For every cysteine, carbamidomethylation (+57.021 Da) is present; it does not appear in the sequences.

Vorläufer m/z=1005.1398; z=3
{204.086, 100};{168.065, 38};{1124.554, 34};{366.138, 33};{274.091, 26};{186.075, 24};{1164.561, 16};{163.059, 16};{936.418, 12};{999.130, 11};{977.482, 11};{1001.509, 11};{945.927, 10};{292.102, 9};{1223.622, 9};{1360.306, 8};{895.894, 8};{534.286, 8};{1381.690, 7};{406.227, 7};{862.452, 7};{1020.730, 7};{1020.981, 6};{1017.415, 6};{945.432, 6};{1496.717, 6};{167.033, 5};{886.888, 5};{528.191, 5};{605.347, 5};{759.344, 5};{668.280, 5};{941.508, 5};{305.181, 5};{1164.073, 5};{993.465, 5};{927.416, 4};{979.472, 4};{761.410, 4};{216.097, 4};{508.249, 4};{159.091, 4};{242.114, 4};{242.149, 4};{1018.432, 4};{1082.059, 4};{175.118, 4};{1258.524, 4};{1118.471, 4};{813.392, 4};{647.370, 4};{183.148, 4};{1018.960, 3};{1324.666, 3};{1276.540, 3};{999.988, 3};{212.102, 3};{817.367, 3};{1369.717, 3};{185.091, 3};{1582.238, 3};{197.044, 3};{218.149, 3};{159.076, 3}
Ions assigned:
| m/z | ion |
|---|---|
| 218.15 | y2 +AK |
| 305.18 | y3 +S |
| 406.23 | y4 +T |
| 534.29 | y5 +Q |
| 647.37 | y6 +I |
| 761.41 | y7 +N |
| 862.45 | y8 +T |
| 977.48 | y9 +D |
| 1124.55 | y10 +F |
| 1223.62 | y11 +V |
| 1324.67 | y12 +T |
| 1381.69 | y13 +G |
| 1496.72 | y14 +D |
| 508.25 | b5 |
| 668.28 | b6 +C |
| 1017.42 | b8 +WY |
| 1118.47 | b9 +T |
| 1276.54 | b11 +GT |
| 759.34 | b13^2 +LQ |
| 895.89 | b16^2 +DGT |
| 945.43 | b17^2 +V |
| 1018.96 | b18^2 +F |
| 1164.56 | y21-H2O^2 |
| 1258.52 | b11-H2O |
| 886.89 | b16-H2O^2 |
| 936.42 | b17-H2O^2 |
| 999.13 | p-H2O^3 |
| 159.09 | W immonium |
| 945.93 | b17^2+i |
Best match: GDVVHCWYTGTLQDGTVFDTNIQTSAK [0.99]
Formula: C131H197N35O45S
Calculated monoisotopic mass: 3012.3924 Da
Intensity explained: 37%
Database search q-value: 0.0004
Order not fixed by the main ion series: G1-H5, W7-Y8, G10-T11, L12-Q13, A26-K27

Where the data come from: Digested with trypsin. Fragmentation type: HCD.